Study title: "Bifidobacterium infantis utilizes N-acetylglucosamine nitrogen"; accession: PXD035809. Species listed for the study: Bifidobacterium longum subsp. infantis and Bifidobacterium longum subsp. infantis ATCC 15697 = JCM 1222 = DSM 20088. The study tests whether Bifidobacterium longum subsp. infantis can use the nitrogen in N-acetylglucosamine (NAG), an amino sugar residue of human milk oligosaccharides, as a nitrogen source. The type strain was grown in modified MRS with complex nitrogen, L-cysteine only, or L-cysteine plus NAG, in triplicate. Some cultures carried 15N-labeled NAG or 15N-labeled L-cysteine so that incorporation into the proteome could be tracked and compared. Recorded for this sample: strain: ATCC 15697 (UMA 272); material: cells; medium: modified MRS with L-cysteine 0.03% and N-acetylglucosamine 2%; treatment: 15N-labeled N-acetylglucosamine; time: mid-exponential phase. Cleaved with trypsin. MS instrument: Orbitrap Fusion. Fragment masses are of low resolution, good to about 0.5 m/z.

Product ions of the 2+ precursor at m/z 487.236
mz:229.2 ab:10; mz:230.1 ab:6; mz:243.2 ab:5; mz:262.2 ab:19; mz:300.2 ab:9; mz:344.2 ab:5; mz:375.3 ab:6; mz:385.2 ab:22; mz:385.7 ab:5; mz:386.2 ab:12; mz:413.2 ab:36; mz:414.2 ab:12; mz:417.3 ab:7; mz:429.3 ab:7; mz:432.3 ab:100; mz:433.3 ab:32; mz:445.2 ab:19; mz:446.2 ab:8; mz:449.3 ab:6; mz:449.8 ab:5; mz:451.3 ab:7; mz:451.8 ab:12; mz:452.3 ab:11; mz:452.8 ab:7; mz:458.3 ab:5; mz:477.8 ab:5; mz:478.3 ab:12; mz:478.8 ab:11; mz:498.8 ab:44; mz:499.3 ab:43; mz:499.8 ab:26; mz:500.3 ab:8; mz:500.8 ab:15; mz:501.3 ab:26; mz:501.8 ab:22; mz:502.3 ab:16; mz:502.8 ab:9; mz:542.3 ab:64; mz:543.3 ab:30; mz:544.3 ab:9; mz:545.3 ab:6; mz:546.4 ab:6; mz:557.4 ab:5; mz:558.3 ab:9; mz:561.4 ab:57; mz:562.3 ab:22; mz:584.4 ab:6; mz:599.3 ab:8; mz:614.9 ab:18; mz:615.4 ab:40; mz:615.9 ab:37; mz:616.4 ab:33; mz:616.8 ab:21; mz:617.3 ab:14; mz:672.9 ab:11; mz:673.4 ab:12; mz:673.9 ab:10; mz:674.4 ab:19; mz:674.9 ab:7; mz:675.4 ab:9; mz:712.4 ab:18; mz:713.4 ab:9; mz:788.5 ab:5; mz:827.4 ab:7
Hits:
1) [-17.0265]-QGMLEGLDK (very strong)
Bonds covered: 6 of 8
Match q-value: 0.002
Measured neutral mass: 972.457 Da
Matched peaks: [(262.2, "y2"), (375.3, "y3"), (432.3, "y4"), (561.4, "y5"), (674.4, "y6"), (300.2, "b3"), (413.2, "b4"), (542.3, "b5"), (599.3, "b6"), (712.4, "b7"), (827.4, "b8"), (788.5, "y7-NH3"), (385.2, "a4"), (478.3, "precursor-H2O²⁺"), (414.2, "b4 iso1"), (433.3, "y4 iso1"), (543.3, "b5 iso1"), (562.3, "y5 iso1"), (713.4, "b7 iso1")]